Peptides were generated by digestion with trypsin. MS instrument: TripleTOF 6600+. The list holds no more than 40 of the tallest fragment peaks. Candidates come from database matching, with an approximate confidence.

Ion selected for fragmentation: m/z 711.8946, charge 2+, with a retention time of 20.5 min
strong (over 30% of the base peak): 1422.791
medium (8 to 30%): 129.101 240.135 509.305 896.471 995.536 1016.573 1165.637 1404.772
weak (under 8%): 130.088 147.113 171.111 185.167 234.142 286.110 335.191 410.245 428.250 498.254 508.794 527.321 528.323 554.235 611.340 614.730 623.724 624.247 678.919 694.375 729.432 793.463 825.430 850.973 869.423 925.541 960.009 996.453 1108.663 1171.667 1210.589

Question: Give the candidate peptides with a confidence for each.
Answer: EKGLVADVLYTSK 99%

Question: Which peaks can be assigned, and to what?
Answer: 129.10 [y1-H2O], 130.09 [y1-NH3], 147.11 [y1], 234.14 [y2], 240.14 [b2-H2O], 335.19 [y3], 410.25 [b4-H2O], 428.25 [b4], 498.25 [y4], 509.31 [b5-H2O], 527.32 [b5], 611.34 [y5], 825.43 [y7], 896.47 [y8], 925.54 [b9], 995.54 [y9], 1165.64 [y11]

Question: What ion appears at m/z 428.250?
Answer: The peak at m/z 428.250 comes from b4, that is, the first 4 residues (EKGL), charge 1+.

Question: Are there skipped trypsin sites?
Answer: 1, located after K2.

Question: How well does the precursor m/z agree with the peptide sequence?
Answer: The mass error is -1.4 ppm, as the calculated m/z is 711.8956.